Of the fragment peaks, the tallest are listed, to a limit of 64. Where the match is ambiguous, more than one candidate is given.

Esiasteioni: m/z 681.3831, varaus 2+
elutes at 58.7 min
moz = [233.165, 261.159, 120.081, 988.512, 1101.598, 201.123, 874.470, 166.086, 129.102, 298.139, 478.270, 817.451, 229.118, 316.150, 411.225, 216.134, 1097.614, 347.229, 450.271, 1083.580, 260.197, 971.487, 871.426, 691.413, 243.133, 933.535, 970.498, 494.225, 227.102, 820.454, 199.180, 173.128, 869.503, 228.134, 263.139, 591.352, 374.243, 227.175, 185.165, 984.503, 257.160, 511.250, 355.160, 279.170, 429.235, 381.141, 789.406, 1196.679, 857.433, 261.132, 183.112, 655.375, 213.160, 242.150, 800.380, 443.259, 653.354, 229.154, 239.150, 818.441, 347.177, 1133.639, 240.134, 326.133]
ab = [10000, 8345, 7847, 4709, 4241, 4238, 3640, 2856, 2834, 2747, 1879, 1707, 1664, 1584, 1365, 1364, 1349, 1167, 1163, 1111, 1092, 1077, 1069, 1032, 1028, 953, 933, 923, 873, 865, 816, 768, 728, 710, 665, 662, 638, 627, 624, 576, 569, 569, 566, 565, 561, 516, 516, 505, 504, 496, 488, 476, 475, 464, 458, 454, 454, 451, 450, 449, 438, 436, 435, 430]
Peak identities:
166.086  y1
450.271  y4
691.413  y6
820.454  y7
933.535  y8
229.118  b2
316.150  b3
429.235  b4
1097.614  b10
1196.679  b11
298.139  b3-H2O
411.225  b4-H2O
653.354  b6-H2O
201.123  a2
120.081  imm(F)
Candidate: DISILEIQKGVF
Reliability: fairly high, 90%
Alternatives: none close
Modified residues: none; Elemental formula: C63H104N14O19; Precursor error: -6.3 ppm; Explained intensity: 31%; Source protein: Stress-70 protein, mitochondrial (HSPA9, P38646); Position in protein: 251-262; Protein's organism: Homo sapiens

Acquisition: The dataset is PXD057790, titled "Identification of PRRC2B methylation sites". The biological source of the sample is Homo sapiens. Anti-HA immunoprecipitation from HEK 293T cells; S-trap digestion with chymotrypsin, reduction and alkylation, Oasis HLB cleanup; nanoAcquity nanoLC on Q Exactive Plus, DDA Top10; Proteome Discoverer search for arginine methylation. Experimental condition: strain: HEK 293T; extract: chymotrypsin digest. The enzyme used for digestion was chymotrypsin. How were the ions fragmented? By HCD.